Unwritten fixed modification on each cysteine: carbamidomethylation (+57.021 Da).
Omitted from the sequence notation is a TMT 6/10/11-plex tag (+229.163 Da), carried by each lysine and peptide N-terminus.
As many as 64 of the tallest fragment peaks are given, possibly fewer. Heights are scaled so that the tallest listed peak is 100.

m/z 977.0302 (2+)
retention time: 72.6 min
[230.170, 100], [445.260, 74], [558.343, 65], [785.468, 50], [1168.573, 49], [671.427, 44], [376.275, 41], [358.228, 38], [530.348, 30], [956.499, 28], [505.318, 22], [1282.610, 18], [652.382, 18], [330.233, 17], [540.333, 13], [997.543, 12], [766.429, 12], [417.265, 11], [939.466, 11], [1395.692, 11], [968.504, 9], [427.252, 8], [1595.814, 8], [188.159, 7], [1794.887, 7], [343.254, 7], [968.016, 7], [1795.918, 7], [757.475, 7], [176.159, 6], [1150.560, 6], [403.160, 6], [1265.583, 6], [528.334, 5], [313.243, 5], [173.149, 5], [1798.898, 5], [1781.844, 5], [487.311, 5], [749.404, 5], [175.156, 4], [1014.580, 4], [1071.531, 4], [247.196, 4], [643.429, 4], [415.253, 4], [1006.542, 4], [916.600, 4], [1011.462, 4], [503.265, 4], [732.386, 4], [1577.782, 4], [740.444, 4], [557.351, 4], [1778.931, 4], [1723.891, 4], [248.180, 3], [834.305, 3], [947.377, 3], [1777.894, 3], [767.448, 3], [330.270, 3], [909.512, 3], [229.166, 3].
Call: QSIINPDW[Trp->Kynurenin]NFEK (highly likely, 90%)
Modifications: oxidation to kynurenine on W8
Formula: C83[13C]8H139N19[15N]2O26
Calculated mass: 1952.0409 Da
Precursor error: +2.5 ppm
Matched intensity: 85%
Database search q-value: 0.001
Measured neutral mass: 1952.046 Da
Order not fixed by the main ion series: none
Fragment matches: 230.170: whole tag, 445.260: b2, 558.343: b3, 785.468: b5, 1168.573: y7, 671.427: b4, 376.275: y1, 358.228: b1, 530.348: a3, 956.499: y5, 505.318: y2, 1282.610: y8, 652.382: y3, 330.233: a1, 540.333: b3-18, 997.543: b7, 766.429: y4, 417.265: a2, 939.466: y5-17, 1395.692: y9, 968.504: p-17^2+, 427.252: b2-18, 1595.814: y11, 968.016: p-18^2+, 757.475: a5, 1150.560: y7-18, 403.160: PDW[Trp->Kynurenin] internal, 1265.583: y8-17, 487.311: y2-18, 749.404: y4-17, 1071.531: y6, 643.429: a4, 1577.782: b11, 767.448: b5-18

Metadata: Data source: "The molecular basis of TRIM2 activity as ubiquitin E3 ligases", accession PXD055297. The study covers Homo sapiens and Mus musculus. Sample details: method: TMT isobaric labelling, high pH reversed-phase fractionation, nanoLC-MS/MS DDA; fraction: fraction 3. The protease here was trypsin. Fragmentation: HCD.